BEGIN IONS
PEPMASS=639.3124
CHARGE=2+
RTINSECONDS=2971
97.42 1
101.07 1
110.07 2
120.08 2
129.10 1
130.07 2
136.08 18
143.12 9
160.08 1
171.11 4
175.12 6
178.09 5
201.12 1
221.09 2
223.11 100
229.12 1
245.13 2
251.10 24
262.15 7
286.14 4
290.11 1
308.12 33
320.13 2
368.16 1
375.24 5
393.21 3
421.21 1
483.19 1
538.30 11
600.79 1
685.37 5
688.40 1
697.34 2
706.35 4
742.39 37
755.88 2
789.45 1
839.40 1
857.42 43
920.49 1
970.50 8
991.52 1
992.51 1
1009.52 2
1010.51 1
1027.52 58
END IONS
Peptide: SYGLDGFYISR
Conf.: 99%
Also possible: n/a
Mods: none
Elemental formula: C59H84N14O18
Precursor error: +1.1 ppm
Explained intensity: 94%
Backbone bonds with an ion: 9 of 10
Protein match: Bifunctional chorismate mutase/prephenate dehydratase (pheA, A0A6L9JQ60)
Residues: 64-74
Species: Photorhabdus laumondii
Order not shown by the fragments: S1-Y2
Matched peaks: 120.08 [imm. F], 136.08 [imm. Y], 143.12 [internal GL-CO], 171.11 [internal GL], 175.12 [y1], 201.12 [internal IS], 221.09 [internal YG], 223.11 [a2], 229.12 [internal LD], 245.13 [y2-NH3], 251.10 [b2], 262.15 [y2], 286.14 [internal GLD], 290.11 [b3-H2O], 308.12 [b3], 320.13 [internal DGF], 368.16 [internal GFY], 375.24 [y3], 393.21 [a4], 421.21 [b4], 483.19 [internal DGFY], 538.30 [y4], 685.37 [y5], 742.39 [y6], 839.40 [y7-H2O], 857.42 [y7], 970.50 [y8], 1009.52 [y9-H2O], 1010.51 [y9-H2O isotope], 1027.52 [y9]

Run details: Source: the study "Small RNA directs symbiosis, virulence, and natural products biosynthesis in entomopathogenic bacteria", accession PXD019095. In terms of species, the sample is from Photorhabdus laumondii. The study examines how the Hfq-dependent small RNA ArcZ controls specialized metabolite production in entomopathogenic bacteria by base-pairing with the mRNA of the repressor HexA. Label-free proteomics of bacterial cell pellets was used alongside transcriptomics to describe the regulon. Proteolysis: trypsin. The data come from Q Exactive.